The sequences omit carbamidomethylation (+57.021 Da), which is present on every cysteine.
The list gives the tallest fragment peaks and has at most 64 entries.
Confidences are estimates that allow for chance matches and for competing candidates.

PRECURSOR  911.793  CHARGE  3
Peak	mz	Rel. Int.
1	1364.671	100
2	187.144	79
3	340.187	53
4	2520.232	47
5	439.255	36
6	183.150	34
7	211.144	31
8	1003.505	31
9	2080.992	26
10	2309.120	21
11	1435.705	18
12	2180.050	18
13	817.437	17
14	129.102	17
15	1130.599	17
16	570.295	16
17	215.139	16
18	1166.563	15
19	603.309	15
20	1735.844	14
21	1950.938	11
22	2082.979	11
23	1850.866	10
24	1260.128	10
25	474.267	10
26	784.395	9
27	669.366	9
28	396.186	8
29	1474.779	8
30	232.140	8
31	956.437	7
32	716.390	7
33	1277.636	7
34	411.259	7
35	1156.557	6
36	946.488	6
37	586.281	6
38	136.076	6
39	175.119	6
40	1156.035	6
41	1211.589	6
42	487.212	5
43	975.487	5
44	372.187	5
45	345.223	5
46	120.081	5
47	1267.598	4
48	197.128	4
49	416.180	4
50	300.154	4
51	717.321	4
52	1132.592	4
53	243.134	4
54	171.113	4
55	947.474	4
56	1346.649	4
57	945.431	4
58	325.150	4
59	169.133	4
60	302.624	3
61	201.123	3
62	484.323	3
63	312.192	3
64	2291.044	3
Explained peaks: 175.119 [y1 +R], 232.140 [y2 +G], 345.223 [y3 +L], 474.267 [y4 +E], 603.309 [y5 +E], 716.390 [y6 +L], 817.437 [y7 +T], 946.488 [y8 +E], 1003.505 [y9 +G], 1166.563 [y10 +Y], 1267.598 [y11 +T], 1364.671 [y12 +P], 1435.705 [y13 +A], 1735.844 [y16 +GDK], 1850.866 [y17 +D], 975.487 [y18^2 +V], 2080.992 [y19 +M], 2180.050 [y20 +V], 2309.120 [y21 +E], 1211.589 [y22^2 +L], 1260.128 [y23^2 +P], 215.139 [b2 +TI], 312.192 [b3 +P], 784.395 [b15^2], 586.281 [y5-NH3], 1346.649 [y12-H2O], 2291.044 [y21-H2O], 197.128 [b2-H2O], 187.144 [a2], 171.113 [int LG], 183.150 [int IP-CO], 211.144 [int IP], 243.134 [int LE], 300.154 [int ELG], 340.187 [int PLE], 372.187 [int GDKA], 416.180 [int DGDK], 439.255 [int PLEV], 570.295 [int PLEVM], 669.366 [int PLEVMV], 136.076 [Y immonium]
Proposed sequence: TIPLEVMVDGDKAPTYGETLEELGR
Probability: 99%
Molecular formula: C119H193N29O42S; Backbone bonds with an ion: 21 of 24; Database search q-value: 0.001; Organism: Brachypodium distachyon

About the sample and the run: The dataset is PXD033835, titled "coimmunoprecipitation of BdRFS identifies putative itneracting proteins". The specimen is from Brachypodium distachyon. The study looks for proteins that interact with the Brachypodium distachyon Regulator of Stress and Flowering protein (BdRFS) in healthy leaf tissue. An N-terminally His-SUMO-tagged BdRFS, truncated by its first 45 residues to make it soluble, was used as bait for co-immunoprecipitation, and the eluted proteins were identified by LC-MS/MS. Experimental condition: material: leaf; health: healthy; extract: co-immunoprecipitation eluate, in-gel trypsin digest. The proteins had been digested by trypsin. MS instrument: Q Exactive HF. Fragment peaks have been charge-reduced to 1+ wherever their charge could be determined.